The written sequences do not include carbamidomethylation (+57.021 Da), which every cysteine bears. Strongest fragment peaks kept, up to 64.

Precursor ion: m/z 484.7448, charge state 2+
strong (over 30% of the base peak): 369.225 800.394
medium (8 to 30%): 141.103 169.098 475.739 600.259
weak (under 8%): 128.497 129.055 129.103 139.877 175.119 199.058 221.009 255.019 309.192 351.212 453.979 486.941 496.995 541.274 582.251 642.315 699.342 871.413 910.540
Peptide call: PATGTGDPPR
Estimated confidence: 99%
Mods: none
Chemical formula: C40H65N13O15
Monoisotopic mass: 967.4723 Da
Explained intensity: 83%
Bond coverage: 6 of 9
Protein match: Ubiquitin carboxyl-terminal hydrolase 5 (USP5, P45974)
Protein positions: 84-93
Protein's organism: Homo sapiens
Observed mass: 967.475 Da
What each peak is: 369.23 is y3, 800.39 is y8, 141.10 is a2, 169.10 is b2, 600.26 is b7, 475.74 is parent-H2O++, 175.12 is y1, 582.25 is b7-H2O, 541.27 is y5, 699.34 is y7, 642.32 is y6, 351.21 is y3-H2O

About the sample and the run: The sample originates from Homo sapiens. These are HCD spectra.